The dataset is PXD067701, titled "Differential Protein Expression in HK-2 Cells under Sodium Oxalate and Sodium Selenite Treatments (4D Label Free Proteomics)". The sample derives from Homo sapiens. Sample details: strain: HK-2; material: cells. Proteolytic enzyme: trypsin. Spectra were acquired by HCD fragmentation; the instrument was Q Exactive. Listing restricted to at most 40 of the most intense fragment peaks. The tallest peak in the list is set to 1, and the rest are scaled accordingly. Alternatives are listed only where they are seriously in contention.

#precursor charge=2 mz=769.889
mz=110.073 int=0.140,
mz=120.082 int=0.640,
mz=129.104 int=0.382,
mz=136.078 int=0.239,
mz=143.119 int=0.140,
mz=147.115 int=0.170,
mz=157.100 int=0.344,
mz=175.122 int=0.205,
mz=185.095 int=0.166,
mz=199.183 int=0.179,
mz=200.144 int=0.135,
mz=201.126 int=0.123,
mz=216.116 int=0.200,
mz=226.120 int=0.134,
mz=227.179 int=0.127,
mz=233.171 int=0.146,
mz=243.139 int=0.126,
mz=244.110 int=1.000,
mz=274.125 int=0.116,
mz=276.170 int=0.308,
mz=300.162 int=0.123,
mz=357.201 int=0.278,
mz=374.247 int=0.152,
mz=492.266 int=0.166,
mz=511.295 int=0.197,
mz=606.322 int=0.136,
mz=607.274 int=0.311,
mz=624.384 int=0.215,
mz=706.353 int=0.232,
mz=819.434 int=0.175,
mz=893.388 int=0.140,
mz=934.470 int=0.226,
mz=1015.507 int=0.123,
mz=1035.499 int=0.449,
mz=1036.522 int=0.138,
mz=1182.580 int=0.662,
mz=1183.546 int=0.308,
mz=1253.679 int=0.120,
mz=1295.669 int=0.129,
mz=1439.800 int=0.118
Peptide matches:
#1 GWIFTDLVSEDTR (very high)
Chemical formula: C69H103N17O23 | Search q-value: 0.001 | Protein match: Nuclear protein localization protein 4 homolog (NPLOC4, Q8TAT6) | Location: 309-321 | Protein's organism: Homo sapiens | Termini: one end was not made by the enzyme | Residues the ladder does not order: G1-W2, S9-D11
Annotated peaks:
y_1 +R: 175.122
y_2 +T: 276.170
y_5 +SED: 607.274
y_6 +V: 706.353
y_7 +L: 819.434
y_8 +D: 934.470
y_9 +T: 1035.499
y_10 +F: 1182.580
y_11 +I: 1295.669
b_2 +GW: 244.110
b_3 +I: 357.201
a_2: 216.116
imm F: 120.082